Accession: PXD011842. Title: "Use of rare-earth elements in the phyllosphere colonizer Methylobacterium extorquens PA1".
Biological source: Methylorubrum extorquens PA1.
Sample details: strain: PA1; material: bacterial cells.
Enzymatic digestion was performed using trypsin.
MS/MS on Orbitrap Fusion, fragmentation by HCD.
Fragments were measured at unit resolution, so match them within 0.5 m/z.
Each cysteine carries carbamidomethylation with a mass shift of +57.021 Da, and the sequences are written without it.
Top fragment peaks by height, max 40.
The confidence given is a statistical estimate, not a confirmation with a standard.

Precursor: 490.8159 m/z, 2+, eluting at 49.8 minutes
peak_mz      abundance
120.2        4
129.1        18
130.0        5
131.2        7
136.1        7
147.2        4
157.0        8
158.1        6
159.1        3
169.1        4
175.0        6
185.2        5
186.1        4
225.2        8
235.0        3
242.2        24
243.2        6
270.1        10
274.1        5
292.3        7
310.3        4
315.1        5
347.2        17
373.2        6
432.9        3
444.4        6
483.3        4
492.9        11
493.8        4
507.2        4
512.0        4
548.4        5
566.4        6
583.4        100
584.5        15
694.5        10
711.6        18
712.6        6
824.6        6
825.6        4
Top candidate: GVIQPIVVR
Confidence: near certain
Chemical formula: C45H81N13O11; Calculated monoisotopic mass: 979.6179 Da; Explained intensity: 55%; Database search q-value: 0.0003
Fragment assignments: 129.1 (a2) | 157.0 (b2) | 175.0 (y1) | 242.2 (a3) | 270.1 (b3) | 274.1 (y2) | 292.3 (y5++) | 373.2 (y3) | 566.4 (y5-NH3) | 583.4 (y5) | 584.5 (y5 13C) | 824.6 (y7)